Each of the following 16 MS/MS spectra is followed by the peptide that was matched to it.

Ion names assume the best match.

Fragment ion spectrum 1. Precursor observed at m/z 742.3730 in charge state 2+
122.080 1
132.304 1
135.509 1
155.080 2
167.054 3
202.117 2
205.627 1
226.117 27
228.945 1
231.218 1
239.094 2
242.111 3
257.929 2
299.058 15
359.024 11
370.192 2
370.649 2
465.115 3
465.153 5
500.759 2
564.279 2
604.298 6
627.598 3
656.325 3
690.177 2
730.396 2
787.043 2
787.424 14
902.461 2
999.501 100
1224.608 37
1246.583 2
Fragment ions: 730.396 y8+, 787.424 y9+, 999.501 y11+, 564.279 y12++, 1224.608 y13+, 656.325 y14++, 604.298 y13-NH3++, 155.080 b2-H2O+, 242.111 b3-H2O+, 226.117 int(PQ)
Possible sequences: {"ATSPQPDGPTAGGSLK": "high, 90%"}
Share of listed intensity explained: 75%; Bonds covered: 6 of 15; Stretches of unproven order: A1-T2, P6-D7, P9-K16

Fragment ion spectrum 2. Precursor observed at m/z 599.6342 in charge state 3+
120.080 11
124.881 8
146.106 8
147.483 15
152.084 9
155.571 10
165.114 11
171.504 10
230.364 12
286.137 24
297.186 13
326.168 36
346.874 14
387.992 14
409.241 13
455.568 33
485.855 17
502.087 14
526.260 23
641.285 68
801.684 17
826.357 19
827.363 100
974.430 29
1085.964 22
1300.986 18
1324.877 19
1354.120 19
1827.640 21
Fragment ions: 526.260 y4+, 641.285 y5+, 827.363 y6+, 974.430 y7+, 286.137 b3+, 326.168 int(PDI), 120.080 Imm-F
Possible sequences: {"ADVLVPDIFWDYTSR": "high, 90%"}
Share of listed intensity explained: 47%; Bonds covered: 5 of 14; Stretches of unproven order: A1-V3, L4-I8, Y12-R15

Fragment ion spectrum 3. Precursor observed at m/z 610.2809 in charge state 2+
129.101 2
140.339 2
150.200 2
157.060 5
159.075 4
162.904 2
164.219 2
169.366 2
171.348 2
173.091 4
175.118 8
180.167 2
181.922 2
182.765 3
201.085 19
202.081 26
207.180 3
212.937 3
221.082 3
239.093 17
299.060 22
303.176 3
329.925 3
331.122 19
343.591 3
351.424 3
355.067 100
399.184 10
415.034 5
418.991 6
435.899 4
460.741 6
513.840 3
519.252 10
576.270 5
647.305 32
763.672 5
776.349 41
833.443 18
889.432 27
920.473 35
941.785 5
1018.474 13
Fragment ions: 175.118 y1+, 303.176 y2+, 519.252 y4+, 647.305 y5+, 776.349 y6+, 889.432 y7+, 1018.474 y8+, 202.081 b2+, 331.122 b3+
Possible sequences: {"SNELEQSEQR": "very high, 99%"}
Share of listed intensity explained: 37%; Bonds covered: 7 of 9; Stretches of unproven order: S1-N2, S7-E8

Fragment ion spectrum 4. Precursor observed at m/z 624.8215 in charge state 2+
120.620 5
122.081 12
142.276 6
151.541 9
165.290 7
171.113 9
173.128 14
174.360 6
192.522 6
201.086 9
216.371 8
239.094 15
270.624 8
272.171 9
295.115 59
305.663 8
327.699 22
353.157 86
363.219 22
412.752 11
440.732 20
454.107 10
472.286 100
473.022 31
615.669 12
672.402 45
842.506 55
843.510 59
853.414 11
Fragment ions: 272.171 y2+, 472.286 y4+, 295.115 b2+
Possible sequences: {"FM[Oxidation]TLNPGTVPR": "high, 85%"}
Share of listed intensity explained: 25%; Bonds covered: 3 of 10; Stretches of unproven order: F1-M2, T3-G7, T8-V9, P10-R11

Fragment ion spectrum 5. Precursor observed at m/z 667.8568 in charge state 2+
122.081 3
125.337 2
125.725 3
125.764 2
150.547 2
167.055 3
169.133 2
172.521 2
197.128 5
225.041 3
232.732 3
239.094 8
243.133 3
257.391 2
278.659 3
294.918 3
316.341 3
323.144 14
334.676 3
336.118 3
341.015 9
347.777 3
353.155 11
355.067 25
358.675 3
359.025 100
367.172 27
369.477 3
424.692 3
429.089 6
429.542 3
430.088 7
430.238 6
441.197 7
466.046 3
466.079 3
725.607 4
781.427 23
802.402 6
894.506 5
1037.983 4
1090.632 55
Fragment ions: 430.238 y4+, 334.676 y6++, 781.427 y7+, 894.506 y8+, 1090.632 y10+, 441.197 b4+
Possible sequences: {"EDPVILHTPTGR": "high, 90%"}
Share of listed intensity explained: 26%; Bonds covered: 5 of 11; Stretches of unproven order: E1-D2, P3-V4, H7-T8, P9-R12

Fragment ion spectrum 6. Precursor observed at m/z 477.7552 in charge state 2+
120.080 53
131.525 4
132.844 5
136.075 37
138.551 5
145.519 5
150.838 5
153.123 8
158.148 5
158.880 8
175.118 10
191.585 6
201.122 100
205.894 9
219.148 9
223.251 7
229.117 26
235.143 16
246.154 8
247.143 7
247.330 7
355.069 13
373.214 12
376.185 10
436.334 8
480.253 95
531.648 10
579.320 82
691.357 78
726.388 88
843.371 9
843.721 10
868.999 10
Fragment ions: 175.118 y1+, 246.154 y2+, 480.253 y4+, 579.320 y5+, 726.388 y6+, 229.117 b2+, 376.185 b3+, 201.122 a2+, 219.148 int(FV-CO), 247.143 int(FV), 120.080 Imm-F, 136.075 Imm-Y
Possible sequences: {"DLFVAYAR": "very high, 99%"}
Share of listed intensity explained: 69%; Bonds covered: 5 of 7; Stretches of unproven order: D1-L2, A5-Y6

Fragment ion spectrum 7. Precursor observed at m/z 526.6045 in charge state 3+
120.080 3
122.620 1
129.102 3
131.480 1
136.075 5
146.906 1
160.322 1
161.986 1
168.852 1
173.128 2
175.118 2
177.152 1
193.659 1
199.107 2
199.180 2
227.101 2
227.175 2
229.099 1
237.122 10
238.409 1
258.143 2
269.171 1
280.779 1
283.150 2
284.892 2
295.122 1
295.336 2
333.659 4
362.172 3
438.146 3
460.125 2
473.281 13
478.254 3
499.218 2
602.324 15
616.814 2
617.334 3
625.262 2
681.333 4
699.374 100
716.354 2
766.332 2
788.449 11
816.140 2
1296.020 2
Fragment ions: 175.118 y1+, 473.281 y4+, 602.324 y5+, 699.374 y6+, 227.175 b2+, 716.354 b7-CH4SO+, 199.180 a2+, 199.107 int(PE-CO), 227.101 int(PE), 136.075 Imm-Y
Possible sequences: {"ILYEM[Oxidation]GGVPENIAR": "high, 90%"}
Share of listed intensity explained: 63%; Bonds covered: 5 of 13; Organism: Arabidopsis thaliana; Stretches of unproven order: Y3-V8, N11-A13

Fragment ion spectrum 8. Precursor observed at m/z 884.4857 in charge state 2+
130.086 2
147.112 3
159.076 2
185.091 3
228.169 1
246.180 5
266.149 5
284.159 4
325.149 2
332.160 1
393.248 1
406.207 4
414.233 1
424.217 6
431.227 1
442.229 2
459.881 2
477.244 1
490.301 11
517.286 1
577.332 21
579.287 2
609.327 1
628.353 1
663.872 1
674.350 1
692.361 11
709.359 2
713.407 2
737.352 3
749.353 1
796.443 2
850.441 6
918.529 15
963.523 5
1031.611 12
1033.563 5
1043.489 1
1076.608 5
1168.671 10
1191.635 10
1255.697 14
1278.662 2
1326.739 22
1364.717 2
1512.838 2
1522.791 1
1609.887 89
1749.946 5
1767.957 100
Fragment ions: 147.112 y1+, 246.180 y2+, 393.248 y3+, 490.301 y4+, 577.332 y5+, 692.361 y6+, 918.529 y8+, 1031.611 y9+, 1168.671 y10+, 1255.697 y11+, 628.353 y11++, 1326.739 y12+, 663.872 y12++, 713.407 y13++, 1512.838 y14+, 1609.887 y15+, 159.076 b2+, 442.229 b5+, 737.352 b8+, 850.441 b9+, 963.523 b10+, 1076.608 b11+, 1191.635 b12+, 1278.662 b13+, 1522.791 b15+, 130.086 y1-NH3+, 228.169 y2-H2O+, 674.350 y6-H2O+, 796.443 y15-H2O++, 325.149 b4-H2O+, 424.217 b5-H2O+, 414.233 a5+, 709.359 a8+, 1767.957 precursor+, 185.091 int(PS), 266.149 int(PSV-H2O), 284.159 int(PSV), 332.160 int(SPF), 431.227 int(SPFV), 579.287 int(PSVASH)
Possible sequences: {"SAPSVASHLLIDSPFVK": "very high, 99%"}
Share of listed intensity explained: 94%; Bonds covered: 15 of 16; Stretches of unproven order: S1-A2

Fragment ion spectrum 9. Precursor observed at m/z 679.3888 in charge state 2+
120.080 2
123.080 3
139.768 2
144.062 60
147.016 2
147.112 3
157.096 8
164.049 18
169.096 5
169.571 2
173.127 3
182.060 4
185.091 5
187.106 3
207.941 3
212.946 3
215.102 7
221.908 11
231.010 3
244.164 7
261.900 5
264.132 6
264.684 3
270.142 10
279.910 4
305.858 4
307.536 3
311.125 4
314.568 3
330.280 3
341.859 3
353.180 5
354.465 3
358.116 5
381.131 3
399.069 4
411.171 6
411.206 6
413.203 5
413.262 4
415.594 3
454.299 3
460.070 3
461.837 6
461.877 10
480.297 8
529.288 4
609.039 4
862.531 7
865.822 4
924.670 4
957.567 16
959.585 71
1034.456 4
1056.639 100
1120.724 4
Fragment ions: 147.112 y1+, 862.531 y8+, 959.585 y9+, 480.297 y9++, 1056.639 y10+, 215.102 b2+, 187.106 a2+, 157.096 int(SP-CO), 169.096 int(PA), 185.091 int(SP), 353.180 int(SPPA), 120.080 Imm-F
Possible sequences: {"VDSPPAIFATVLK": "high, 90%"}
Share of listed intensity explained: 45%; Bonds covered: 5 of 12; Stretches of unproven order: V1-D2, A6-L12

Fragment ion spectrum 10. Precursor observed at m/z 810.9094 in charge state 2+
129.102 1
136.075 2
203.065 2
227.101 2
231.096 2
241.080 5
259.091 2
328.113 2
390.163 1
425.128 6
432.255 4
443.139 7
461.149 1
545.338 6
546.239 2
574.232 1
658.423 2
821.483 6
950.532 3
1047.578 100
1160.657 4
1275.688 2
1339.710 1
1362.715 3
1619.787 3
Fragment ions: 432.255 y4+, 545.338 y5+, 658.423 y6+, 821.483 y7+, 950.532 y8+, 1047.578 y9+, 1160.657 y10+, 1275.688 y11+, 1362.715 y12+, 259.091 b2+, 461.149 b4+, 574.232 b5+, 241.080 b2-H2O+, 328.113 b3-H2O+, 443.139 b4-H2O+, 231.096 a2+, 546.239 a5+, 203.065 int(SD), 227.101 int(PE), 390.163 int(PEY), 136.075 Imm-Y
Possible sequences: {"EESDLPEYILGTVR": "very high, 99%"}
Share of listed intensity explained: 94%; Bonds covered: 9 of 13; Stretches of unproven order: G11-R14

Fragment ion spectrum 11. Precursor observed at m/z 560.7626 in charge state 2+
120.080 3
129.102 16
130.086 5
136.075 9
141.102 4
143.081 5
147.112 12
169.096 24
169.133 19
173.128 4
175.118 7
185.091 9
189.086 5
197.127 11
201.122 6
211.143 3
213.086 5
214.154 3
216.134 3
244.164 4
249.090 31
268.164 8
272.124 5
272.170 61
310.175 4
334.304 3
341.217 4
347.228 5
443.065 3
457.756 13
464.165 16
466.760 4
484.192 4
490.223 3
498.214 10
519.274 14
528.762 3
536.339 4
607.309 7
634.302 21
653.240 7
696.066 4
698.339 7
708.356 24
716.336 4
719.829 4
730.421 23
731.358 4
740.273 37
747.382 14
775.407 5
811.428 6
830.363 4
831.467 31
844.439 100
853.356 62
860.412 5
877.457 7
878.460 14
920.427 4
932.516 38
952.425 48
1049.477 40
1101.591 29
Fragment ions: 147.112 y1+, 347.228 y3+, 519.274 y5+, 634.302 y6+, 747.382 y7+, 844.439 y8+, 129.102 y1-H2O+, 130.086 y1-NH3+, 216.134 y2-H2O+, 213.086 b2-CH4SO+, 249.090 a2+, 528.762 precursor-CH4SO++, 498.214 int(PIDGD)
Possible sequences: {"M[Oxidation]EPIDGDLSK": "very high, 99%"}
Share of listed intensity explained: 27%; Bonds covered: 6 of 9; Stretches of unproven order: M1-E2, G6-D7, L8-S9

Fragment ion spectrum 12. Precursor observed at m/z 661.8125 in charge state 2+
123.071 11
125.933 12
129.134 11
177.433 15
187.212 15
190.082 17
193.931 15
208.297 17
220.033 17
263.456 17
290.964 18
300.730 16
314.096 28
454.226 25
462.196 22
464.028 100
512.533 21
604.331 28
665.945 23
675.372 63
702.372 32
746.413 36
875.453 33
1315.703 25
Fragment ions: 604.331 y6+, 675.372 y7+, 746.413 y8+, 875.453 y9+
Possible sequences: {"SSGSEEAAVSAATR": "high, 90%"}
Share of listed intensity explained: 26%; Bonds covered: 4 of 13; Stretches of unproven order: S1-E5, V9-R14

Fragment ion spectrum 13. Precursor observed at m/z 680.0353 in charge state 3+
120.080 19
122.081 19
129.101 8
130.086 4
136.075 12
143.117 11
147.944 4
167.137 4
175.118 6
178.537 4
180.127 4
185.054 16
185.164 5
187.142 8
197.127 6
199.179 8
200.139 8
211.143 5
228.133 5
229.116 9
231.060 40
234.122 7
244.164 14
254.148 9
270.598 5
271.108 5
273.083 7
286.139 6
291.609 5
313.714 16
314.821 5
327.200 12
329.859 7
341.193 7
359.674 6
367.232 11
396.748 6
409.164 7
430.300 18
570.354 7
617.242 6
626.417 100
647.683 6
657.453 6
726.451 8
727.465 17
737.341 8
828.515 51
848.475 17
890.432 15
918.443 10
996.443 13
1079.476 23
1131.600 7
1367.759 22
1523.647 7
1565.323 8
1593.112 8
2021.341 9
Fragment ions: 187.142 y3++, 430.300 y4+, 626.417 y6+, 313.714 y6++, 727.465 y7+, 828.515 y8+, 1367.759 y13+, 231.060 b2+, 996.443 b9+, 129.101 y1-H2O+, 130.086 y1-NH3+, 1079.476 b10-H2O+, 197.127 int(PV), 229.116 int(DI), 254.148 int(PVG), 367.232 int(PVGL)
Possible sequences: {"DDIDVLHGMTLTTPVGLIK": "high, 90%"}
Share of listed intensity explained: 50%; Bonds covered: 8 of 18; Stretches of unproven order: I3-L6, H7-M9, T10-L11, P14-V15, L17-K19

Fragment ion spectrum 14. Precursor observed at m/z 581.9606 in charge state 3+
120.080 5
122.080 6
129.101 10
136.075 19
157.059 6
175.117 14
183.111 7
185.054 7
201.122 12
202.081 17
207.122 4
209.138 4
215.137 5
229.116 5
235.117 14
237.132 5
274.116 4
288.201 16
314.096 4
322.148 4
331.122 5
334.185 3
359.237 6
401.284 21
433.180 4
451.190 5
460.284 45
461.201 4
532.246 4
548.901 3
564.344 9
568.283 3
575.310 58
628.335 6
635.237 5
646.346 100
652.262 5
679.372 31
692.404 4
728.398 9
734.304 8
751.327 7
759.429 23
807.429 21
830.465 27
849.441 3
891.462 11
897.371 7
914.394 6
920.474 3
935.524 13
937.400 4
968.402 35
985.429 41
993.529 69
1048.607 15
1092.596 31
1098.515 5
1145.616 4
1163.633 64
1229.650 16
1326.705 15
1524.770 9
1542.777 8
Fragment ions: 175.117 y1+, 288.201 y2+, 359.237 y3+, 460.284 y4+, 575.310 y5+, 646.346 y6+, 759.429 y7+, 830.465 y8+, 993.529 y9+, 1092.596 y10+, 1229.650 y11+, 1326.705 y12+, 1542.777 y14+, 202.081 b2+, 331.122 b3+, 652.262 b6+, 751.327 b7+, 914.394 b8+, 985.429 b9+, 1098.515 b10+, 628.335 y6-H2O+, 1524.770 y14-H2O+, 185.054 b2-NH3+, 314.096 b3-NH3+, 635.237 b6-NH3+, 734.304 b7-NH3+, 897.371 b8-NH3+, 968.402 b9-NH3+, 207.122 int(PH-CO), 209.138 int(HV-CO), 235.117 int(PH), 237.132 int(HV), 322.148 int(SPH), 334.185 int(PHV), 451.190 int(ESPH), 568.283 int(PHVYA), 136.075 Imm-Y
Possible sequences: {"SNESPHVYAIADTAIR": "very high, 99%"}
Share of listed intensity explained: 69%; Bonds covered: 14 of 15; Stretches of unproven order: S1-N2

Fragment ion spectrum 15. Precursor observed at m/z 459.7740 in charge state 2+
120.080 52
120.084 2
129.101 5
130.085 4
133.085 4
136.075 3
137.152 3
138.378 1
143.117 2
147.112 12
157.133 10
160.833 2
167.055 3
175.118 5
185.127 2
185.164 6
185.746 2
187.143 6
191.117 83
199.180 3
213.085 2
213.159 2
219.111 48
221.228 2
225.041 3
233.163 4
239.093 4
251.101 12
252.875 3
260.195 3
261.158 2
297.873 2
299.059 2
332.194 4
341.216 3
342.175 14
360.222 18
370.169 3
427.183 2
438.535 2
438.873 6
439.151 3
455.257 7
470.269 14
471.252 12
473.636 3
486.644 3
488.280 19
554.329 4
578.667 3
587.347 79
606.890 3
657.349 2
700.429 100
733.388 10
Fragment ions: 147.112 y1+, 360.222 y3+, 488.280 y4+, 587.347 y5+, 700.429 y6+, 219.111 b2+, 332.194 b3+, 129.101 y1-H2O+, 130.085 y1-NH3+, 470.269 y4-H2O+, 471.252 y4-NH3+, 191.117 a2+, 185.164 int(LV-CO), 213.159 int(LV), 233.163 int(FL-CO), 261.158 int(FL), 341.216 int(LVQ), 342.175 int(VQN), 455.257 int(LVQN), 120.080 Imm-F
Possible sequences: {"AFLVQNVK": "very high, 99%"}
Share of listed intensity explained: 80%; Bonds covered: 5 of 7; Stretches of unproven order: A1-F2, N6-V7

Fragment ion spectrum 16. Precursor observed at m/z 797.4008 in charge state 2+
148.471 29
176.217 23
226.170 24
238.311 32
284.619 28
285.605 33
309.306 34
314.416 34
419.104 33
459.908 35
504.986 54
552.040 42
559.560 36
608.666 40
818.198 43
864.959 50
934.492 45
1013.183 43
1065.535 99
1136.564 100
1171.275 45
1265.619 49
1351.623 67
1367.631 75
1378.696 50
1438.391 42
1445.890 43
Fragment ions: 934.492 y8+, 1065.535 y9+, 1136.564 y10+, 1265.619 y11+, 1378.696 y12+
Possible sequences: {"SQIEAMNIQMSTLK": "high, 90%"}
Share of listed intensity explained: 28%; Bonds covered: 5 of 13; Stretches of unproven order: S1-Q2, N7-K14

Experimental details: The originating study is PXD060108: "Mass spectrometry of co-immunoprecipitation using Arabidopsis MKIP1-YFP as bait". Species: Arabidopsis thaliana. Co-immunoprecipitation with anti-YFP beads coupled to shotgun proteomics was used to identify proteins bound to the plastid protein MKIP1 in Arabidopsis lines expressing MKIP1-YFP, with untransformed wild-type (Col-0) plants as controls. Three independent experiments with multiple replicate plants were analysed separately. Digest: trypsin. The data come from Q Exactive. The software merged each recognised isotope cluster into one peak at charge 1.